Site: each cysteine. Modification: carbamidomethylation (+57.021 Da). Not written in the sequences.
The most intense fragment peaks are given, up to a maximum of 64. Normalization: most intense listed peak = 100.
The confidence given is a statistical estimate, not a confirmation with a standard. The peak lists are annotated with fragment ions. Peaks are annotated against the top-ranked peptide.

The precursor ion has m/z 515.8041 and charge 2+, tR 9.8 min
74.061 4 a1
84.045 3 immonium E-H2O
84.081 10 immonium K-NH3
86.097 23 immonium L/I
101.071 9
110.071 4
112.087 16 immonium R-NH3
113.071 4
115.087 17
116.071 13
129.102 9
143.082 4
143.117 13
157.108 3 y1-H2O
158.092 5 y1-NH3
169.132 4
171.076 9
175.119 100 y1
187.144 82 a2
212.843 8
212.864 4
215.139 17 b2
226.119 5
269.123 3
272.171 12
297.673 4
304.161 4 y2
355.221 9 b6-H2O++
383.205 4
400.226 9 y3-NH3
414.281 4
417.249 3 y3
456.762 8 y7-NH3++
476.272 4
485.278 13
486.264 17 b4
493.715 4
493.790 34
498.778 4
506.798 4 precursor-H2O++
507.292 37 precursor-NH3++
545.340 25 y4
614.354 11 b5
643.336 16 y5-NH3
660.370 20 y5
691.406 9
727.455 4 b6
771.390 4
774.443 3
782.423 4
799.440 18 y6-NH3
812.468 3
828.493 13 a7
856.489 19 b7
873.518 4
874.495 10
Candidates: {"TIRDKIER": "99%"}
Formula: C43H79N15O14; Mass error: +0.5 ppm; Share of listed intensity explained: 68%; Cleavages seen: 6 of 7; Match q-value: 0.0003; Order taken from the database: T1-I2

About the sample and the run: The analysed material came from Hyphomicrobium sp. MC8b. Sample conditions: strain: MC8b; material: cells; medium: mineral minimal medium; time: exponential phase; genome: PRJEB40967. Digest: trypsin. Analysis was carried out on Q Exactive HF.